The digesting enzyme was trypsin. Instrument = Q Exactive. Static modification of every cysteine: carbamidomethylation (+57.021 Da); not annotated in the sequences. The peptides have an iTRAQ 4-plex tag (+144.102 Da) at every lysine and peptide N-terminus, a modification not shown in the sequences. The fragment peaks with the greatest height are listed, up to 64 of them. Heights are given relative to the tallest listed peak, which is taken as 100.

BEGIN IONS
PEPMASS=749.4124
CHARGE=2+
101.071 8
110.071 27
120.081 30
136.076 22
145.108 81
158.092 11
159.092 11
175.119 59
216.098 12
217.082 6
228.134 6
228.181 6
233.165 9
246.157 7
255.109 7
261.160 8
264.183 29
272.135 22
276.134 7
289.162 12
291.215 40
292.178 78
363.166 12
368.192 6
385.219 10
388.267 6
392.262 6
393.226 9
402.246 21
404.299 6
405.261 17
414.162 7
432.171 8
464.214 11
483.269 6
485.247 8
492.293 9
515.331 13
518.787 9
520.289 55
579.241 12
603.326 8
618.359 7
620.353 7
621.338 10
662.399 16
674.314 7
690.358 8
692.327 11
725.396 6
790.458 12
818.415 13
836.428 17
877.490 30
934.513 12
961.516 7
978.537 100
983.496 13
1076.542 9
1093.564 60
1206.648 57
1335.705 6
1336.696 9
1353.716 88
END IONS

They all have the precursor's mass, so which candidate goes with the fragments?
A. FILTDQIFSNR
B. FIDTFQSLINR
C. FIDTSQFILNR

Option: C; peptide: FIDTSQFILNR.

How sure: high, 99%
Fragment assignments:
978.54 → y8
145.11 → intact tag
292.18 → b1
1093.56 → y9
175.12 → y1
1206.65 → y10
520.29 → b3
877.49 → y7
120.08 → imm(F)
264.18 → a1
272.14 → y2-NH3
402.25 → y3
405.26 → b2
836.43 → b6
662.40 → y5
515.33 → y4
818.42 → b6-H2O
983.50 → b7
289.16 → y2
790.46 → y6
216.10 → int SQ
363.17 → int SQF
158.09 → y1-NH3
464.21 → int TSQF
621.34 → b4
385.22 → y3-NH3
1076.54 → y9-NH3
233.17 → int FI-CO
492.29 → a3
690.36 → b5-H2O
101.07 → imm(Q)
261.16 → int FI
432.17 → int DTSQ
603.33 → b4-H2O
961.52 → y8-NH3
276.13 → int QF
217.08 → int DT
228.13 → int LN